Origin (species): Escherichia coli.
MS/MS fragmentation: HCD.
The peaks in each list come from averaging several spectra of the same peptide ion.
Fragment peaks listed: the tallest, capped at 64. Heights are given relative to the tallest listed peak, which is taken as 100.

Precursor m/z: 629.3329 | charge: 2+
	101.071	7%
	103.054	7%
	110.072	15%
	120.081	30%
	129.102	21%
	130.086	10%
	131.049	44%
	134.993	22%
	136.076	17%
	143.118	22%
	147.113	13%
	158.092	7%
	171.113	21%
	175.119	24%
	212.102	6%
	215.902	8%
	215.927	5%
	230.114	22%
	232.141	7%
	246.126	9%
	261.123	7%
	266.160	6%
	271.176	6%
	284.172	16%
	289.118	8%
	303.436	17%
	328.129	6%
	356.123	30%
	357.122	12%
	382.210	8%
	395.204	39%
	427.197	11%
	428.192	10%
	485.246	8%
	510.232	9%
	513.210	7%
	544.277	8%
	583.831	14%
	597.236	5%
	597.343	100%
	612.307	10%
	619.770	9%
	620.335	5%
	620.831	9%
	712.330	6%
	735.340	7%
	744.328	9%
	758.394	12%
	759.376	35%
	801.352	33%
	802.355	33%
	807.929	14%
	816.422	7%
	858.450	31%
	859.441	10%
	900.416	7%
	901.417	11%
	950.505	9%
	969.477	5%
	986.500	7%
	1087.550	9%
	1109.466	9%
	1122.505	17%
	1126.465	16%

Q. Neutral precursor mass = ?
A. 1256.651 Da, found by subtracting 1.00728 from the m/z and multiplying the difference by 2.

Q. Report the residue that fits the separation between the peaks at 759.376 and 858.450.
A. A gap of 99.074 fits valine (V), residue mass 99.068.

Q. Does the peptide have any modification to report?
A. No, none to report.

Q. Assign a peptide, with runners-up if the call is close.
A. GLTQVFNDVHK
Est. probability: 0.99

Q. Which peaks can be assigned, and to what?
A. Q immonium at 101.071, H immonium at 110.072, F immonium at 120.081, y1-H2O+ at 129.102, y1-NH3+ at 130.086, a2+ at 143.118, y1+ at 147.113, b2+ at 171.113, y2-H2O+ at 266.160, y2+ at 284.172, b4-H2O+ at 382.210, y8-NH3++ at 485.246, y9++ at 544.277, y5+ at 612.307, p-H2O++ at 620.335, y6+ at 759.376, y7+ at 858.450, y7+ iso1 at 859.441, y8-NH3+ at 969.477, y8+ at 986.500, y9+ at 1087.550

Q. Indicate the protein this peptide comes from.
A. N-acetylneuraminate epimerase (nanM, P39371), residues 99 to 109.

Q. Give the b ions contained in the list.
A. b2.

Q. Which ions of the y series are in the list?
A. y1, y2, y5, y6, y7, y8 and y9.